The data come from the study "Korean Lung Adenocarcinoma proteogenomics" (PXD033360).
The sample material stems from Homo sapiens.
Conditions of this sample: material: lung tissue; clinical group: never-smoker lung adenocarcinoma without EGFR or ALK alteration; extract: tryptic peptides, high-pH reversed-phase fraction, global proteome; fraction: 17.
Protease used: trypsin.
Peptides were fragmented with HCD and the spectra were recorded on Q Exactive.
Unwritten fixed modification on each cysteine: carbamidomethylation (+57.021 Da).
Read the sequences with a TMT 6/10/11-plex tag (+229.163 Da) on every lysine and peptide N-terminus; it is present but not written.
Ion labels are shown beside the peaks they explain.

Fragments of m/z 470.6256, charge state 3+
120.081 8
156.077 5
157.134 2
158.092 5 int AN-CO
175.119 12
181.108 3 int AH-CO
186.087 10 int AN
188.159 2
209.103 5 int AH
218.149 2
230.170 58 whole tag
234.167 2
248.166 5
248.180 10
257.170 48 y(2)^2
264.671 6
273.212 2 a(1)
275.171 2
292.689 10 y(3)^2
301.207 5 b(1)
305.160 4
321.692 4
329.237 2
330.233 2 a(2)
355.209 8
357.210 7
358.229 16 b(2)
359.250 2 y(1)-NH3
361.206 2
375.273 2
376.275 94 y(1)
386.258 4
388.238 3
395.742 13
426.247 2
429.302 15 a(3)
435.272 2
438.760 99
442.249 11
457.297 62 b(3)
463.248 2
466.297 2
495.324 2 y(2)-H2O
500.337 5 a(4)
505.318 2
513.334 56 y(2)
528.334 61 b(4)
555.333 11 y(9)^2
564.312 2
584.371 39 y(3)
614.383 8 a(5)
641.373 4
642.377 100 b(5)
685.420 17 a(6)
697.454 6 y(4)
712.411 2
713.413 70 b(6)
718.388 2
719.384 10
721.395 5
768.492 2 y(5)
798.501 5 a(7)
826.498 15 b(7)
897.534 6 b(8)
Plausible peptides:
1. AGVANALAHK (confidence 99%)
Precursor error: -0.5 ppm; Cleavages seen: 9 of 9; Precursor neutral mass: 1408.855 Da; Peptide ends: one end was not made by the enzyme